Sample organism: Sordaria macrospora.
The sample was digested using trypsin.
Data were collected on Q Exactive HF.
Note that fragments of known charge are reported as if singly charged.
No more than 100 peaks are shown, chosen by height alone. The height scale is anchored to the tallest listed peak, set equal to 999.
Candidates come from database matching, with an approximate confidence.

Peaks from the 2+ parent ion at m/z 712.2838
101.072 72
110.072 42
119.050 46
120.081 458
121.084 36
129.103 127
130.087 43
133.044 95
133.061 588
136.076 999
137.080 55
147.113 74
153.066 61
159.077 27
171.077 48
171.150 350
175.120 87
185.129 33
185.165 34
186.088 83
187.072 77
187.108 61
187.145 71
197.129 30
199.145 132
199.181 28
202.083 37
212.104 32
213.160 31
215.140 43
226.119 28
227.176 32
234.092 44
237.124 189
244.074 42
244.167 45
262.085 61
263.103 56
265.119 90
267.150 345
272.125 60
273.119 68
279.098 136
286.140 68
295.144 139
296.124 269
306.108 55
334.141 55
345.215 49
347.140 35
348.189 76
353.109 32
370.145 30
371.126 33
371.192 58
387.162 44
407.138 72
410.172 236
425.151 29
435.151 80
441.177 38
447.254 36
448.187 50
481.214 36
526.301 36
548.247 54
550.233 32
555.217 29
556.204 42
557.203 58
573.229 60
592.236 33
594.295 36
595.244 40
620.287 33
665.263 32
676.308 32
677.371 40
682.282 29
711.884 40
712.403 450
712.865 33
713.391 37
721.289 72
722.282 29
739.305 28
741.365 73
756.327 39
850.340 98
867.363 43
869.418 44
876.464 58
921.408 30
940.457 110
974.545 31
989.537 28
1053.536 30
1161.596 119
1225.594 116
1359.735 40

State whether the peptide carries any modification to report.
Yes, it has carbamidomethylation on C9.

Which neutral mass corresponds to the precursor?
1422.553 Da, where the mass equals 2 times (m/z − 1.00728).

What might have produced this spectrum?
FFDANSGQC[+57.0215]TYN
Confidence: 99%

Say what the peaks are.
101.072 -> Imm-Q, 120.081 -> Imm-F, 121.084 -> Imm-F M+1, 133.044 -> Imm-C(cam), 133.061 -> y1+, 136.076 -> Imm-Y, 137.080 -> Imm-Y M+1, 159.077 -> DA-CO internal, 186.088 -> AN internal, 187.072 -> DA internal, 202.083 -> NS internal, 234.092 -> C[+57.0215]T-CO internal, 237.124 -> TY-CO internal, 244.074 -> C[+57.0215]T-H2O internal, 262.085 -> C[+57.0215]T internal, 263.103 -> FD internal, 265.119 -> TY internal, 267.150 -> a2+, 273.119 -> ANS internal, 279.098 -> y2-NH3+, 295.144 -> b2+, 296.124 -> y2+, 334.141 -> FDA internal, 387.162 -> NSGQ internal, 407.138 -> C[+57.0215]TY-H2O internal, 410.172 -> b3+, 425.151 -> C[+57.0215]TY internal, 557.203 -> y4+, 665.263 -> b6-NH3+, 682.282 -> b6+, 721.289 -> b7-H2O+, 722.282 -> b7-NH3+, 739.305 -> b7+, 850.340 -> b8-NH3+, 867.363 -> b8+